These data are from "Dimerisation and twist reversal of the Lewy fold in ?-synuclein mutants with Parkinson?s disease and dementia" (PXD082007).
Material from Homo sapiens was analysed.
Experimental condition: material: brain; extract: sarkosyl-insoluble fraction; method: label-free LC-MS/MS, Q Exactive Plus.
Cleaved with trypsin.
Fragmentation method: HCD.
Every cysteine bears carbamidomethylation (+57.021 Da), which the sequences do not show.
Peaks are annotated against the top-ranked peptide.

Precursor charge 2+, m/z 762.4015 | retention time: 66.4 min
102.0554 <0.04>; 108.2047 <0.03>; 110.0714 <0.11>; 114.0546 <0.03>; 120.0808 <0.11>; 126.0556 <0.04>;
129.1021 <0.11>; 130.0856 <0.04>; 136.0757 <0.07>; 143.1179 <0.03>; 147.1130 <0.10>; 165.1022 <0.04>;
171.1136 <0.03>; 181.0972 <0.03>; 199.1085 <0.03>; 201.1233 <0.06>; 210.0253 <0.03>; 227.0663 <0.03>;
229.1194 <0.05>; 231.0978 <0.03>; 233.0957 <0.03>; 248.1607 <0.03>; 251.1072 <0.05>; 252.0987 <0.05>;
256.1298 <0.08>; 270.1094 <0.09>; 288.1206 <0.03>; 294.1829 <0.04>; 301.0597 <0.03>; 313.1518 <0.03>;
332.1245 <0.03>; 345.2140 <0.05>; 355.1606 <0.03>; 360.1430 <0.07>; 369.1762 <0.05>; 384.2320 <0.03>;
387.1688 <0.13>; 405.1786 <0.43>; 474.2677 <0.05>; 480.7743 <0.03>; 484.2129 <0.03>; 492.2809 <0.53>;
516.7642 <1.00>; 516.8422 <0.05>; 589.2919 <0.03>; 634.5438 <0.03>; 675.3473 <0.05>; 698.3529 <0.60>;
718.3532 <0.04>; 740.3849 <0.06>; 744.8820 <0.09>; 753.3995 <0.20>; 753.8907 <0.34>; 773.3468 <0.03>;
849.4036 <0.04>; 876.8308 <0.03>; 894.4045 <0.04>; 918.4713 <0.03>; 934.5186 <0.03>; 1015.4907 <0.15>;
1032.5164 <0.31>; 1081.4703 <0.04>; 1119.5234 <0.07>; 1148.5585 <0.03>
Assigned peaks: immonium E (102.0554) | immonium F (120.0808) | y1-H2O (129.1021) | y1-NH3 (130.0856) | a2 (143.1179) | y1 (147.1130) | b2 (171.1136) | int PT-H2O (181.0972) | int PT (199.1085) | y2 (294.1829) | b4 (384.2320) | y4-H2O (474.2677) | y4 (492.2809) | b9^2 (516.7642) | y5-H2O (589.2919) | y6-H2O (718.3532) | parent-H2O^2 (753.3995) | parent-NH3^2 (753.8907) | b9-NH3 (1015.4907) | b9 (1032.5164)
Peptide call: GIGRFTREDPTFK
Estimated probability: 90%
Theoretical neutral mass: 1522.7892 Da; Error: -0.5 ppm; Bonds covered: 5 of 12; Taxon: Homo sapiens; Residues the ladder does not order: G1-I2, G3-R4, F5-D9, P10-T11